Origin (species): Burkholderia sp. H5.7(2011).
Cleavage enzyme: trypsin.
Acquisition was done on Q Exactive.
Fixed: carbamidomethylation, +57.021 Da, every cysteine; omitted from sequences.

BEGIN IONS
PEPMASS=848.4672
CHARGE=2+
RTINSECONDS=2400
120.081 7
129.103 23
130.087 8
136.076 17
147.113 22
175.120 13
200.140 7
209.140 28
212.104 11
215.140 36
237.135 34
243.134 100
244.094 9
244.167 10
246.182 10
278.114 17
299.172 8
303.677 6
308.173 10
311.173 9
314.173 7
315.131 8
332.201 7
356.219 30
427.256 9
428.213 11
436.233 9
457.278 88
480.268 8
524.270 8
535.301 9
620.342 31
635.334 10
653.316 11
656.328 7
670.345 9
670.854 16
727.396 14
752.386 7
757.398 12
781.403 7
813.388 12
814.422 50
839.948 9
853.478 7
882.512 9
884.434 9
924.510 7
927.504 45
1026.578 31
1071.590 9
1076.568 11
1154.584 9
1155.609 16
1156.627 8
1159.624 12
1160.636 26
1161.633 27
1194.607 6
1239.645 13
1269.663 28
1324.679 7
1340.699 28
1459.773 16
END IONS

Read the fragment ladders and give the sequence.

In neutral form, the 2+ precursor at m/z 848.4672 has a mass of 1694.920 Da.

Here is the y series, read from the C-terminus and starting from water plus a proton (19.018):
y1 147.113: +128.095 = K
y2 246.182: +99.069 = V
y4 457.278: +211.096 = a gap (could be N + P, in either order)
y5 620.342: +163.064 = Y
y6 757.398: +137.056 = H
y7 814.422: +57.024 = G
y8 927.504: +113.082 = L/I
y9 1026.578: +99.074 = V
y10 1155.609: +129.031 = E
y11 1269.663: +114.054 = N
y12 1340.699: +71.036 = A
Beyond the last y ion, up to the whole peptide (MH+): 355.23 = unidentified residues

b series, read from the N-terminus, starting from a proton (1.007):
b2 243.134: +242.127 = a gap (could be E + L/I, or K + N, in either order)
b3 356.219: +113.085 = L/I
b4 427.256: +71.037 = A
b6 670.345: +243.089 = a gap (could be D + Q, or E + N, or G + W, in either order)
b(n) 1076.568: +406.223 = unidentified residues
b(n) 1239.645: +163.077 = Y

These steps get as far as [242.127 Da]LANEVLGHY[211.096 Da]VK, leaving the gaps open. L stands for leucine or isoleucine, which have the same mass.

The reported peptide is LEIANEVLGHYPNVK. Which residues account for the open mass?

242.127: LE, 242.127 by calculation
211.096: PN, 211.096 by calculation
The peptide's calculated mass is 1694.899 Da.

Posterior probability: 90%
Ion assignments: 129.10: y1-H2O; 130.09: y1-NH3; 136.08: imm. Y; 147.11: y1; 212.10: internal-PN; 215.14: a2; 243.13: b2; 244.09: internal-NE; 246.18: y2; 299.17: internal-IAN; 308.17: internal-LGH; 311.17: internal-PNV; 314.17: internal-EIA; 315.13: internal-ANE; 356.22: b3; 427.26: b4; 428.21: internal-EIAN; 457.28: y4; 524.27: b5-NH3; 620.34: y5; 635.33: y11 2+; 653.32: b6-NH3; 670.35: b6; 670.85: y12 2+; 727.40: y13 2+; 752.39: b7-NH3; 757.40: y6; 814.42: y7; 839.95: precursor-NH3 2+; 927.50: y8; 1026.58: y9; 1076.57: b10; 1155.61: y10; 1239.65: b11; 1269.66: y11; 1340.70: y12